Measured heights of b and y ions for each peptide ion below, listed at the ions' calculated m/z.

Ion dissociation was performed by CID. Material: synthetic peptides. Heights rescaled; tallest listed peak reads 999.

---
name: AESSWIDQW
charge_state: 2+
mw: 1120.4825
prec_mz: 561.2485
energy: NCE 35
mz: [201.087, 205.097, 288.119, 333.156, 375.151, 448.183, 561.230, 561.267, 674.314, 747.346, 789.341, 834.378, 917.400, 921.410]
intensity: [107, 344, 38, 138, 72, 804, 8, 8, 999, 60, 129, 21, 364, 149]
ann: ["b2", "y1", "b3", "y2", "b4", "y3", "b5", "y4", "b6", "y5", "b7", "y6", "b8", "y7"]

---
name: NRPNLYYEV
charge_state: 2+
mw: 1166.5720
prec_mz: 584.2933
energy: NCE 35
mz: [247.129, 271.151, 298.169, 368.204, 379.701, 410.192, 461.233, 482.247, 525.754, 527.272, 573.255, 595.331, 686.340, 758.394, 800.383, 897.435, 921.458, 1050.500, 1053.536]
intensity: [51, 63, 2, 2, 13, 108, 154, 14, 999, 48, 85, 132, 5, 260, 1, 81, 253, 79, 1]
ann: ["y2", "b2", "b5(2+)", "b3", "b6(2+)", "y3", "b7(2+)", "b4", "b8(2+)", "y8(2+)", "y4", "b5", "y5", "b6", "y6", "y7", "b7", "b8", "y8"]

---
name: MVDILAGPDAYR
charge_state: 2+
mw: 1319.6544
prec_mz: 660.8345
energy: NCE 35
mz: [231.116, 338.182, 346.143, 375.182, 409.219, 459.227, 488.267, 524.246, 572.311, 595.314, 621.299, 643.348, 678.321, 700.370, 749.358, 797.423, 862.442, 912.450, 975.526, 983.487, 1090.553, 1146.550, 1189.621]
intensity: [22, 29, 93, 11, 24, 110, 8, 8, 260, 19, 291, 772, 999, 181, 584, 6, 289, 17, 39, 34, 93, 21, 5]
ann: ["b2", "y2", "b3", "y7(2+)", "y3", "b4", "y9(2+)", "y4", "b5", "y11(2+)", "y5", "b6", "y6", "b7", "y7", "b8", "y8", "b9", "y9", "b10", "y10", "b11", "y11"]